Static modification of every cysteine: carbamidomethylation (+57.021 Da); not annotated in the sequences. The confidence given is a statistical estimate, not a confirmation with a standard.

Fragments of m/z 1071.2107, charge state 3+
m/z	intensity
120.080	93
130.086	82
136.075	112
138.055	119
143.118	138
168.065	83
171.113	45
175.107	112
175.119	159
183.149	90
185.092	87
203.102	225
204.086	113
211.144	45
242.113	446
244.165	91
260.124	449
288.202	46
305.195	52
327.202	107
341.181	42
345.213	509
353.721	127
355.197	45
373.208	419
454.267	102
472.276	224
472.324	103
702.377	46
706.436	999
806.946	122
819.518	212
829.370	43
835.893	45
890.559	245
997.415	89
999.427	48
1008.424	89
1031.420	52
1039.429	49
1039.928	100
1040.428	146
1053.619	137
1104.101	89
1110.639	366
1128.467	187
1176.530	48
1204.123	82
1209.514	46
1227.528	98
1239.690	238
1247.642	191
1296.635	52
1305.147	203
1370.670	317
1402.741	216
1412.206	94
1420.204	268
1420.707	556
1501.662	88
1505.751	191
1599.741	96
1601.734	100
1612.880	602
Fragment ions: {"706.44": "y6", "1612.88": "y14", "1420.71": "y26^2 M+1", "345.21": "a4", "260.12": "b3", "242.11": "b3-H2O", "373.21": "b4", "1110.64": "y10", "1420.20": "y26^2", "890.56": "y8", "1239.69": "y11", "203.10": "b2", "472.28": "b5", "1402.74": "y12", "819.52": "y7", "1305.15": "y24^2", "1247.64": "y23^2", "175.12": "y1", "143.12": "GI-CO internal", "1053.62": "y9", "353.72": "y6^2", "806.95": "y14^2", "175.11": "a2", "136.08": "immonium Y", "472.32": "y4", "454.27": "b5-H2O", "1599.74": "b16", "183.15": "PI-CO internal", "1104.10": "y20^2", "185.09": "b2-H2O", "1296.64": "y24-NH3^2", "305.20": "y5^2", "288.20": "y2", "355.20": "b4-H2O", "211.14": "PI internal", "171.11": "GI internal"}
Interpretation: TTGIVMDS[Formyl]GDGVTHTVPIYEGYALPHAILR 45% or TTGIVMDSGDGVT[Formyl]HTVPIYEGYALPHAILR 15% or TTGIVMDSGDGVTHT[Formyl]VPIYEGYALPHAILR 15%
The fragments leave the site open.
Neutral mass: 3210.610 Da

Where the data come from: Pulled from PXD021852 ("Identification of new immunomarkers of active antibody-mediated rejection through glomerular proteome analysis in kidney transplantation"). This one is from Homo sapiens. Sample conditions: material: laser-microdissected glomeruli from FFPE kidney allograft biopsy. The digest was prepared with trypsin. Mass spectrometer: Orbitrap Fusion Lumos.